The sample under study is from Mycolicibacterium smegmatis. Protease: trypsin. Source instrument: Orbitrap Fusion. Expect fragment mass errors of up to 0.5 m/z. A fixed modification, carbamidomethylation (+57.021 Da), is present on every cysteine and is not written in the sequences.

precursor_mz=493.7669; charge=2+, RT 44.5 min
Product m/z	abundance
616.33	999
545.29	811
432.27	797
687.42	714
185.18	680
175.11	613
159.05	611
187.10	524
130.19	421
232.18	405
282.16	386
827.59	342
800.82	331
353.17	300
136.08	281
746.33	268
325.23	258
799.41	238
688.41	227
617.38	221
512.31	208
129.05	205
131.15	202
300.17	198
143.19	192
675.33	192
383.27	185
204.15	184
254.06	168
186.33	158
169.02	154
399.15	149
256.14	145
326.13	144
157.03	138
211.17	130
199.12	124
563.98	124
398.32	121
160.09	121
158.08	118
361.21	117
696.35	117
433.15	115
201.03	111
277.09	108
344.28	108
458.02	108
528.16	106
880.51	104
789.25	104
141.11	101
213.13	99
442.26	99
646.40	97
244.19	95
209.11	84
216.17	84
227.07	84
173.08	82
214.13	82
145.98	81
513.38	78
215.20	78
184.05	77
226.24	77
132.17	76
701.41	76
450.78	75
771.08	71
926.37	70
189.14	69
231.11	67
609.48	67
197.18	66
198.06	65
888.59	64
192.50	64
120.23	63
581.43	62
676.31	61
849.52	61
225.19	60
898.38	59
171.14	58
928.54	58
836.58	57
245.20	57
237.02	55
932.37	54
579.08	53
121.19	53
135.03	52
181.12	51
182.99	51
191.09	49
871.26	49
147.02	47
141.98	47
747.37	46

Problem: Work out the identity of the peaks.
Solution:
| m/z | ion |
|---|---|
| 175.11 | y1 +R |
| 232.18 | y2 +G |
| 361.21 | y3 +E |
| 432.27 | y4 +A |
| 545.29 | y5 +L |
| 616.33 | y6 +A |
| 687.42 | y7 +A |
| 187.10 | b2 +EG |
| 300.17 | b3 +L |
| 442.26 | b5 +AA |
| 169.02 | b2-H2O |
| 282.16 | b3-H2O |
| 353.17 | b4-H2O |
| 159.05 | a2 |
| 344.28 | y7++ or y3-NH3 |
| 433.15 | y4 isotope |
| 617.38 | y6 isotope |
| 688.41 | y7 isotope |

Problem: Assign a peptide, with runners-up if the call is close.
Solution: EGLAALAEGR, very strong

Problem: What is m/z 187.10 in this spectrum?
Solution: Ion: b2. m/z: 187.10. Corresponds to the first 2 residues (EG), charge 1+.